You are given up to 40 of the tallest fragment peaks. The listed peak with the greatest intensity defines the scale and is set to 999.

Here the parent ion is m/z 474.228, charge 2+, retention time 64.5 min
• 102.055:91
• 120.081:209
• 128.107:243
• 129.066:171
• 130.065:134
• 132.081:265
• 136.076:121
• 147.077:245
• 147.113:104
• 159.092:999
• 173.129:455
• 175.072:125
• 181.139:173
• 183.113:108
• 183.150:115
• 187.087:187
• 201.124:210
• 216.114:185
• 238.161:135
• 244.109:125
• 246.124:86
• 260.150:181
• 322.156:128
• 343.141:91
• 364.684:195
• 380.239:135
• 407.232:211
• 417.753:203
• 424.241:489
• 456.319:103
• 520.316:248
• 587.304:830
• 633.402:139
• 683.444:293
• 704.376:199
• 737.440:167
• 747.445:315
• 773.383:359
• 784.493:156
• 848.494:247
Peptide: SSWYWGR(+6.02) (near certain, 99%)
Modifications: a heavy SILAC label on R7
Calculated monoisotopic mass: 946.4393 Da
Matched intensity: 39%
Bonds covered: 5 of 6
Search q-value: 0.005
Measured neutral mass: 946.441 Da
Order not shown by the fragments: none
What each peak is:
- 181.139: y1
- 238.161: y2
- 424.241: y3
- 587.304: y4
- 773.383: y5
- 175.072: b2
- 343.141: b3-H2O
- 147.077: a2
- 136.076: immonium Y
- 159.092: immonium W

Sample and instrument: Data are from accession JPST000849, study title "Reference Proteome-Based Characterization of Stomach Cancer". The sample under study is from Homo sapiens. Experimental condition: strain: SNU-1; material: cells; health: stomach cancer; fraction: fraction 7. enzyme=trypsin. The instrument was Q Exactive, and the fragmentation method was HCD.